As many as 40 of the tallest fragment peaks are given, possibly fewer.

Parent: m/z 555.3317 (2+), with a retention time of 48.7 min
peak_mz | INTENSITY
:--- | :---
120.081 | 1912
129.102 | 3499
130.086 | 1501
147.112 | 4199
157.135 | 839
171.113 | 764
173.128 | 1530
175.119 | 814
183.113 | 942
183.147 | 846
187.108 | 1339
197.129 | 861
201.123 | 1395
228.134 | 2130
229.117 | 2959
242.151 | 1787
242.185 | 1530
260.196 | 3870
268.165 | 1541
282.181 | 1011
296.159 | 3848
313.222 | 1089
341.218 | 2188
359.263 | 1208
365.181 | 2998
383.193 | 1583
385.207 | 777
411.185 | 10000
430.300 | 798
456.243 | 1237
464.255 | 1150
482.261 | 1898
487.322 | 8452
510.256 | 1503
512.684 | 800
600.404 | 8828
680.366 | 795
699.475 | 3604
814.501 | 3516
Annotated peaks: 147.112 = y1 +K, 260.196 = y2 +L, 359.263 = y3 +V, 430.300 = y4 +A, 487.322 = y5 +G, 600.404 = y6 +L, 699.475 = y7 +V, 814.501 = y8 +D, 296.159 = b3 +(-18.01)-EAL, 411.185 = b4 +D, 510.256 = b5 +V, 680.366 = b7 +LG, 129.102 = y1-H2O, 130.086 = y1-NH3, 242.185 = y2-H2O, 268.165 = a3, 383.193 = a4, 482.261 = a5, 171.113 = internal-LG, 201.123 = internal-LD-CO, 228.134 = internal-GAV, 229.117 = internal-LD, 242.151 = internal-LGA, 341.218 = internal-VLGA, 385.207 = internal-DVLG
Candidates, best first:
1. (-18.01)-EALDVLGAVLK - fair

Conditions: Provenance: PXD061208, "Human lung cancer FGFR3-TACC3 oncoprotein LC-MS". In terms of species, the sample is from Homo sapiens. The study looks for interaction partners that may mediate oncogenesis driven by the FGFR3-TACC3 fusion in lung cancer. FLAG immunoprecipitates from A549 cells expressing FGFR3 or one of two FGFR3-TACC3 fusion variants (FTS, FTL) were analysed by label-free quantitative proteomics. The protein sample was treated with trypsin for digestion. Fragmentation by HCD; spectra measured on Orbitrap Exploris 480.